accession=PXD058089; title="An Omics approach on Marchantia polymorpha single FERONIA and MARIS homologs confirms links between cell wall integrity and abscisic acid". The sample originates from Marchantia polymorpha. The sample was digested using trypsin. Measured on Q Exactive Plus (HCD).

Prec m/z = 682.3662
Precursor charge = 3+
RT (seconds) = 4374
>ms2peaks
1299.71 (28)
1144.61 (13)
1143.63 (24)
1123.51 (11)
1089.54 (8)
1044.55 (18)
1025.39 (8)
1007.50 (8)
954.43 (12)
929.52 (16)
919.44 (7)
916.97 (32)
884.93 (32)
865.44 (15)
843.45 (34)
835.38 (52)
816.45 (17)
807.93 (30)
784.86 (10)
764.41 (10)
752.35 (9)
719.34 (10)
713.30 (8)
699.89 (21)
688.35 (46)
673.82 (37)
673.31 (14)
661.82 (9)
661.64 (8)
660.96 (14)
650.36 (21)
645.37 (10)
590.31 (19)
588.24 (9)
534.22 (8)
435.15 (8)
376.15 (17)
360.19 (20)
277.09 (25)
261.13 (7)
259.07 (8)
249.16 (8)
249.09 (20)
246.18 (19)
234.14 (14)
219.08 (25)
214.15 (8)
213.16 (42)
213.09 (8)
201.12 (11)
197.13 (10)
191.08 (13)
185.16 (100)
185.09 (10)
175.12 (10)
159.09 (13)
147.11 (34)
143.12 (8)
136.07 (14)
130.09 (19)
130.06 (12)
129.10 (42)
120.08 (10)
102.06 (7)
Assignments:
- y1 +K, 147.11
- y2 +S, 234.14
- y6, 688.35
- y7 +K, 816.45
- y8 +I, 929.52
- y9 +D, 1044.55
- y10 +V, 1143.63
- y12 +GV, 1299.71
- y12 2+, 650.36
- y13 2+ +V, 699.89
- y14 2+ +E, 764.41
- y15 2+ +S, 807.93
- y16 2+ +A, 843.45
- y17 2+ +M[+15.9949], 916.97
- b2 +VI, 213.16
- b3 +M[+15.9949], 360.19
- y1-H2O, 129.10
- y1-NH3, 130.09
- a2, 185.16
- internal M[+15.9949]A-CO, 191.08
- internal M[+15.9949]A, 219.08
- internal IM[+15.9949], 261.13
- internal M[+15.9949]ASE, 435.15
- imm E, 102.06
Best hit: VIM[+15.9949]ASEVGVVDIKPEEVSK [99%]
Molecular formula: C89H153N21O31S | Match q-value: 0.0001 | Measured neutral mass: 2044.077 Da